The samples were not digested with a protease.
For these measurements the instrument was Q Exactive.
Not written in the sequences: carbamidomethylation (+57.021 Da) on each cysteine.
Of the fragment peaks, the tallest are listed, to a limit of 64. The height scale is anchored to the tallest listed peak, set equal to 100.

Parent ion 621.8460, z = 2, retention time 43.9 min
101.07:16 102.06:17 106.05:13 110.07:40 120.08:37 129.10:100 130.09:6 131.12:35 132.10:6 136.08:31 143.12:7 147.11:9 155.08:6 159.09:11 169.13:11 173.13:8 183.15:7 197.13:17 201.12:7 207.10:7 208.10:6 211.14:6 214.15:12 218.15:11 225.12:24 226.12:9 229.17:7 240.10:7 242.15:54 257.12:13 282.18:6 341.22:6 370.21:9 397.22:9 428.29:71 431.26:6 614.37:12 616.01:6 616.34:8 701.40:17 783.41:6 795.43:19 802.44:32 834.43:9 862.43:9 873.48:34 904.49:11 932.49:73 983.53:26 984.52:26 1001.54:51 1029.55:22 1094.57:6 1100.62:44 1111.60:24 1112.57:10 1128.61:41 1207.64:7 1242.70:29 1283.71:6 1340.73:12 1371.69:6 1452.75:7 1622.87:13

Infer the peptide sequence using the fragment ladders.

Precursor: m/z 621.8460; charge: 2+; neutral mass: 1241.677 Da.

y ladder from the C-terminus, baseline water + proton = 19.018:
y1 147.11: +128.09 = K
y2 218.15: +71.04 = A
y4 428.29: +210.14 = possibly L/I + P (order not shown)
y5 614.37: +186.08 = W
y6 701.40: +87.03 = S
y7 802.44: +101.04 = T
y8 873.48: +71.04 = A
y9 1001.54: +128.06 = Q
From: last y ion; to: whole peptide (MH+); difference: 241.14 = possibly L/I + Q (order not shown)

Beginning at a proton (1.007), read the b ions from the N-terminus:
b2 242.15: +241.14 = possibly L/I + Q (order not shown)
b3 370.21: +128.06 = Q

These steps get as far as <241.14>QATSW<210.14>AK, leaving the gaps open.

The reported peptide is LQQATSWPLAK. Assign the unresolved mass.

LQ accounts for the 241.14 gap (calc. 241.143).
PL accounts for the 210.14 gap (calc. 210.137).
The whole peptide comes to 1241.677 Da, against 1241.677 measured.

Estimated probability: 0.99
Explained peaks: 101.07 imm. Q, 129.10 y(1)-H2O, 130.09 y(1)-NH3, 147.11 y(1), 159.09 imm. W, 201.12 y(2)-NH3, 214.15 a(2), 218.15 y(2), 225.12 b(2)-NH3, 242.15 b(2), 282.18 int PLA, 370.21 b(3), 397.22 int WPL, 428.29 y(4), 614.37 y(5), 701.40 y(6), 802.44 y(7), 873.48 y(8), 983.53 y(9)-H2O, 984.52 y(9)-NH3, 1001.54 y(9), 1111.60 y(10)-H2O, 1112.57 y(10)-NH3